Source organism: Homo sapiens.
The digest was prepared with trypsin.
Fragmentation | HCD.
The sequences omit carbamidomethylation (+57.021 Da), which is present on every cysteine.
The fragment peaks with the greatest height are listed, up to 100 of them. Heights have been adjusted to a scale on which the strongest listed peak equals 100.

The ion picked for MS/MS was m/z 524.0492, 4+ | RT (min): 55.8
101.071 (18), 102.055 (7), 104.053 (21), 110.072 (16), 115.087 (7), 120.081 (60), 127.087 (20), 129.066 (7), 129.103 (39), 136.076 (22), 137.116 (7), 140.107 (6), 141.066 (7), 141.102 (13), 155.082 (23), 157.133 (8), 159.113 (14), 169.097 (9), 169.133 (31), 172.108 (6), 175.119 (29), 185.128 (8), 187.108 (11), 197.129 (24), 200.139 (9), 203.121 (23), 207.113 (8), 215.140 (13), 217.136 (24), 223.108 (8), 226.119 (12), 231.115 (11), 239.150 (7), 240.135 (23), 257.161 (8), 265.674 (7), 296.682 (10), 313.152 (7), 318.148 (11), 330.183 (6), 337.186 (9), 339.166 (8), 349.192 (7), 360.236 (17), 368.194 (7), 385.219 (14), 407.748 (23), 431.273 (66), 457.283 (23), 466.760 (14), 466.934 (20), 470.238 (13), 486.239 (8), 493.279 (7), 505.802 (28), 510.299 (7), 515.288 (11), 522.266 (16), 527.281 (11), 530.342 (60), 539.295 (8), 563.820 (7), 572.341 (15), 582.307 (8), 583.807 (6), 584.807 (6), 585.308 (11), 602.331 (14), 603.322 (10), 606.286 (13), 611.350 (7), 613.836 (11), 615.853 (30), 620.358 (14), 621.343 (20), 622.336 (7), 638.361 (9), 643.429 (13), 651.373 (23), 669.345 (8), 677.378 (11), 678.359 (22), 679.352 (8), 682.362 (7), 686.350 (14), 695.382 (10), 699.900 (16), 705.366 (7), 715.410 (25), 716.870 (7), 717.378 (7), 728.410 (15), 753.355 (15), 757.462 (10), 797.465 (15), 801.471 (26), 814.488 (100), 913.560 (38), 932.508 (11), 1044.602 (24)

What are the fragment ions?
175.119 y1, 360.236 y3, 431.273 y4, 530.342 y5, 265.674 y5^2+, 643.429 y6, 757.462 y7, 814.488 y8, 407.748 y8^2+, 913.560 y9, 457.283 y9^2+, 1044.602 y10, 572.341 y11^2+, 615.853 y12^2+, 651.373 y13^2+, 699.900 y14^2+, 466.934 y14^3+, 728.410 y15^2+, 257.161 b2, 385.219 b3, 539.295 b5, 638.361 b6, 695.382 b7, 172.108 y3-NH3^2+, 797.465 y8-NH3, 563.820 y11-NH3^2+, 239.150 b2-H2O, 240.135 b2-NH3, 120.081 b2-H2O^2+, 368.194 b3-NH3, 522.266 b5-NH3, 620.358 b6-H2O, 621.343 b6-NH3, 677.378 b7-H2O, 678.359 b7-NH3, 716.870 b15-H2O^2+, 101.071 a1, 127.087 int(PG-CO), 129.066 int(AG), 141.102 int(PA-CO), 155.082 int(PG), 159.113 int(SV-CO), 169.097 int(PA), 187.108 int(SV), 203.121 int(VM-CO), 226.119 int(QP), 231.115 int(VM), 313.152 int(GPAS), 318.148 int(SVM), 330.183 int(VMV), 486.239 int(PASVM), 585.308 int(PASVMV), 104.053 imm(M), 717.378 b15-H2O^2+ M+1

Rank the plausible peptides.
QKQPGVGPASVMVGNLVAGKR (firm, 99%)
Likely also present: KYEQGFITDPVVLSPKDR [z=4] - 602.331 y5, 606.286 b5, 715.410 y6, 753.355 b6